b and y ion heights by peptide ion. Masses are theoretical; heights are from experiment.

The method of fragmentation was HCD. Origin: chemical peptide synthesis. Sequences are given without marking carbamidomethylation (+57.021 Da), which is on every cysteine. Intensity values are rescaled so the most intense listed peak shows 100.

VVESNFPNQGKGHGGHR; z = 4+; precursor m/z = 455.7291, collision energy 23
(175.119,4) [y1]  (199.144,32) [b2]  (328.187,3) [b3]
(382.195,25) [y11 3+]  (403.212,6) [y8 2+]  (426.221,4) [y4]
(431.218,13) [y12 3+]  (467.242,3) [y9 2+]  (469.233,5) [y13 3+]
(498.243,25) [y14 3+]  (524.263,10) [y10 2+]  (529.262,8) [b5]
(541.257,72) [y15 3+]  (572.790,100) [y11 2+]  (574.280,24) [y16 3+]
(620.301,2) [y6]  (646.324,16) [y12 2+]  (676.330,2) [b6]
(703.345,12) [y13 2+]  (746.861,16) [y14 2+]  (811.383,2) [y15 2+]

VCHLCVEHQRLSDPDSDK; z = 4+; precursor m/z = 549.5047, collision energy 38
(147.113,43) [y1]  (260.106,15) [b2]  (262.140,21) [y2]
(281.129,5) [y5 2+]  (335.644,2) [b5 2+]  (349.172,60) [y3]
(397.165,17) [b3]  (433.209,3) [y11 3+]  (440.541,2) [b10 3+]
(464.199,14) [y4]  (476.223,3) [y12 3+]  (509.246,2) [y13 3+]
(510.249,14) [b4]  (516.751,2) [y9 2+]  (545.589,3) [b13 3+]
(561.251,100) [y5]  (562.590,2) [y14 3+]  (580.781,7) [y10 2+]
(616.282,2) [b15 3+]  (645.971,8) [y16 3+]  (649.310,17) [y11 2+]
(660.308,3) [b10 2+]  (670.280,13) [b5]  (676.278,4) [y6]
(699.314,4) [y17 3+]  (713.831,8) [y12 2+]  (763.366,7) [y13 2+]
(769.348,11) [b6]  (817.880,4) [b13 2+]  (843.381,11) [y14 2+]
(866.406,20) [b14 2+]  (876.395,4) [y8]  (898.391,4) [b7]
(899.923,8) [y15 2+]  (923.920,2) [b15 2+]  (1032.496,2) [y9]

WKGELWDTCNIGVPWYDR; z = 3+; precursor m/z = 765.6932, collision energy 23
(175.119,2) [y1]  (290.146,1) [y2]  (315.182,2) [b2]
(368.674,45) [y5 2+]  (418.208,3) [y6 2+]  (453.209,3) [y3]
(501.246,2) [b4]  (503.261,2) [y8 2+]  (588.761,1) [b9 2+]
(614.330,5) [b5]  (639.289,3) [y4]  (640.298,2) [y10 2+]
(645.782,10) [b10 2+]  (702.324,20) [b11 2+]  (730.835,9) [b12 2+]
(736.341,100) [y5]  (780.369,24) [b13 2+]  (800.409,5) [b6]
(835.410,6) [y6]  (892.431,55) [y7]  (915.436,3) [b7]
(1005.515,5) [y8]  (1016.484,2) [b8]  (1119.558,3) [y9]
(1176.514,1) [b9]  (1290.557,3) [b10]  (1559.731,5) [b13]

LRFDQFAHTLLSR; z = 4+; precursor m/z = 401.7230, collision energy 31
(175.119,25) [y1]  (262.151,40) [y2]  (266.648,14) [b4 2+]
(270.192,38) [b2]  (330.677,2) [b5 2+]  (363.716,60) [y6 2+]
(375.235,54) [y3]  (399.235,36) [y7 2+]  (417.261,12) [b3]
(472.769,29) [y8 2+]  (488.319,46) [y4]  (497.600,10) [y12 3+]
(508.259,4) [b8 2+]  (532.288,63) [b4]  (558.783,3) [b9 2+]
(589.367,100) [y5]  (594.312,2) [y10 2+]  (660.346,19) [b5]
(726.426,18) [y6]  (797.463,6) [y7]  (878.452,4) [b7]

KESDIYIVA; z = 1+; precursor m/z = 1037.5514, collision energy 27
(258.145,4) [b2]  (345.177,3) [b3]  (460.204,17) [b4]
(573.288,34) [b5]  (736.351,53) [b6]  (849.435,100) [b7]
(948.504,86) [b8]

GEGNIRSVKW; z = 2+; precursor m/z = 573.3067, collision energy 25
(187.071,18) [b2]  (205.097,32) [y1]  (244.093,4) [b3]
(333.192,28) [y2]  (358.136,3) [b4]  (407.214,2) [b8 2+]
(432.261,2) [y3]  (451.764,2) [y7 2+]  (471.262,33) [b9 2+]
(480.275,57) [y8 2+]  (519.293,3) [y4]  (544.796,5) [y9 2+]
(627.321,8) [b6]  (675.394,10) [y5]  (714.353,5) [b7]
(813.421,100) [b8]  (902.521,2) [y7]  (941.516,58) [b9]
(959.542,24) [y8]

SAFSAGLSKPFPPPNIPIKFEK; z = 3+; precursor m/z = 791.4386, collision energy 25
(147.113,3) [y1]  (159.076,12) [b2]  (276.155,1) [y2]
(306.145,21) [b3]  (381.231,4) [y6 2+]  (393.177,11) [b4]
(423.224,4) [y3]  (425.227,2) [b9 2+]  (464.214,8) [b5]
(473.753,3) [b10 2+]  (521.235,5) [b6]  (543.321,5) [y9 2+]
(547.287,2) [b11 2+]  (551.319,4) [y4]  (591.848,25) [y10 2+]
(595.814,9) [b12 2+]  (634.320,10) [b7]  (640.374,100) [y11 2+]
(644.340,3) [b13 2+]  (713.908,2) [y12 2+]  (721.352,5) [b8]
(749.888,1) [b15 2+]  (761.456,37) [y6]  (762.435,13) [y13 2+]
(806.430,5) [b16 2+]  (826.482,9) [y14 2+]  (849.446,5) [b9]
(869.998,31) [y15 2+]  (874.540,3) [y7]  (926.540,16) [y16 2+]
(946.499,7) [b10]  (955.051,81) [y17 2+]  (988.583,4) [y8]
(990.569,41) [y18 2+]  (1034.085,67) [y19 2+]  (1085.635,31) [y9]
(1093.568,33) [b11]  (1107.620,17) [y20 2+]  (1113.602,1) [b21 2+]
(1182.688,38) [y10]  (1190.620,3) [b12]  (1279.741,15) [y11]
(1523.862,10) [y13]  (1611.853,1) [b16]

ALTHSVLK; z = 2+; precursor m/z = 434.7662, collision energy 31
(147.113,55) [y1]  (185.128,33) [b2]  (260.197,19) [y2]
(286.176,7) [b3]  (292.182,10) [y5 2+]  (342.706,53) [y6 2+]
(359.265,3) [y3]  (399.248,24) [y7 2+]  (423.235,5) [b4]
(446.297,31) [y4]  (510.267,9) [b5]  (583.356,34) [y5]
(609.336,17) [b6]  (684.404,100) [y6]  (722.420,11) [b7]
(797.488,8) [y7]

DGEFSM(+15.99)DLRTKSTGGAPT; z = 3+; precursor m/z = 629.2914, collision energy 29
(173.056,21) [b2]  (217.118,100) [y2]  (288.155,2) [y3]
(302.098,41) [b3]  (449.167,4) [b4]  (536.199,2) [b5]
(544.807,5) [y11 2+]  (675.838,7) [y13 2+]  (719.354,25) [y14 2+]
(792.888,37) [y15 2+]  (798.261,2) [b7]  (799.859,1) [b15 2+]
(835.378,11) [b16 2+]  (857.409,6) [y16 2+]  (1067.446,3) [b9]
(1168.494,2) [b10]

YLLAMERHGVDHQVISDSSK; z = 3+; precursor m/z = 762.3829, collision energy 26
(147.113,17) [y1]  (277.155,50) [b2]  (321.177,33) [y3]
(500.757,33) [y9 2+]  (536.274,17) [b9 2+]  (636.320,33) [y6]
(643.322,58) [b11 2+]  (711.851,25) [b12 2+]  (735.388,33) [y7]
(775.880,33) [b13 2+]  (782.895,17) [y14 2+]  (825.414,25) [b14 2+]
(847.416,25) [y15 2+]  (863.447,17) [y8]  (912.937,33) [y16 2+]
(948.455,67) [y17 2+]  (982.986,50) [b17 2+]  (1000.506,33) [y9]
(1004.997,100) [y18 2+]  (1285.636,17) [b11]

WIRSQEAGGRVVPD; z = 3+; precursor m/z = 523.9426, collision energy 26
(231.098,76) [y2]  (400.706,10) [b6 2+]  (436.225,5) [b7 2+]
(620.831,10) [b11 2+]  (635.829,19) [y12 2+]  (642.357,2) [y6]
(670.365,100) [b12 2+]  (671.362,38) [b5]  (692.371,19) [y13 2+]
(699.378,29) [y7]  (770.416,10) [y8]  (800.405,5) [b6]

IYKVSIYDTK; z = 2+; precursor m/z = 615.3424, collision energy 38
(147.113,79) [y1]  (248.160,100) [y2]  (363.187,32) [y3]
(504.318,12) [b4]  (526.251,49) [y4]  (591.350,9) [b5]
(639.335,18) [y5]  (726.367,73) [y6]  (825.435,82) [y7]
(953.530,43) [y8]

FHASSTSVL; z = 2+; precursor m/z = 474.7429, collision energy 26
(132.102,100) [y1]  (231.170,23) [y2]  (285.135,13) [b2]
(356.172,6) [b3]  (359.661,5) [b7 2+]  (443.204,6) [b4]
(530.236,8) [b5]  (631.283,5) [b6]  (718.315,94) [b7]
(817.384,77) [b8]

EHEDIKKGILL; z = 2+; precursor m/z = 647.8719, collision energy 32
(132.102,5) [y1]  (245.186,34) [y2]  (267.109,100) [b2]
(396.151,30) [b3]  (440.730,2) [b7 2+]  (469.241,2) [b8 2+]
(511.178,19) [b4]  (514.821,4) [y9 2+]  (525.783,16) [b9 2+]
(543.386,23) [y5]  (582.325,35) [b10 2+]  (583.351,52) [y10 2+]
(624.262,14) [b5]  (671.481,22) [y6]  (752.357,5) [b6]
(784.565,11) [y7]  (880.452,5) [b7]  (899.592,24) [y8]
(937.474,5) [b8]  (1028.635,42) [y9]  (1050.558,12) [b9]